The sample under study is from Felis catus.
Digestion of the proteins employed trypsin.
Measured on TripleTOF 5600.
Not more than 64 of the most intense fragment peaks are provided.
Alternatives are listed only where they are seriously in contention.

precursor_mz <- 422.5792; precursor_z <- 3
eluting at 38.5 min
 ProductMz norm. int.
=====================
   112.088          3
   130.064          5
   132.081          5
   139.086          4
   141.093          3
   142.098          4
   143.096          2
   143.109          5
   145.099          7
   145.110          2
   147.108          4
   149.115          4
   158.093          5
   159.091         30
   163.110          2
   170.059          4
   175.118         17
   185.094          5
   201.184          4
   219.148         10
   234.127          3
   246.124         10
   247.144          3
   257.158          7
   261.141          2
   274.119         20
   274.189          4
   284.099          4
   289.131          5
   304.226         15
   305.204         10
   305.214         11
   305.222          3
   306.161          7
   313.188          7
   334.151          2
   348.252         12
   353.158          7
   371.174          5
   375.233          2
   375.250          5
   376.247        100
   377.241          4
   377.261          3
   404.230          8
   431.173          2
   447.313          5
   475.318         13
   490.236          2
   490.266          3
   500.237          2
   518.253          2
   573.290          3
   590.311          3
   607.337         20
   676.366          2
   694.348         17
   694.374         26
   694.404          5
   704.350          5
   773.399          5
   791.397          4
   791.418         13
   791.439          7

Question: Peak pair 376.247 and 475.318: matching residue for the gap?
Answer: Taking the difference yields 99.071, in agreement with valine (V), residue mass 99.068.

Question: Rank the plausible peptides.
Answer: [+304.2054]-AVPSWFVR (0.99)

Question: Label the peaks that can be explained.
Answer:
y1: 175.12
y2: 274.19
y4: 607.34
y5: 694.37
y6: 791.42
b1: 376.25
b2: 475.32
y1-NH3: 158.09
y2-NH3: 257.16
y3-NH3: 404.23
y4-NH3: 590.31
y5-H2O: 676.37
y6-H2O: 773.40
a1: 348.25
FV-CO internal: 219.15
SW-CO internal: 246.12
FV internal: 247.14
SW internal: 274.12
imm(R-NH3): 112.09
imm(W): 159.09
whole tag: 305.21

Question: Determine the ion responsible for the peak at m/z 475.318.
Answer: The signal at m/z 475.318 is annotated b2: the first 2 residues (AV), charge 1+.

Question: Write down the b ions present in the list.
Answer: b1 and b2.

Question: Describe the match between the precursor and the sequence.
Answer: Expected m/z 422.5818; deviation -6.1 ppm.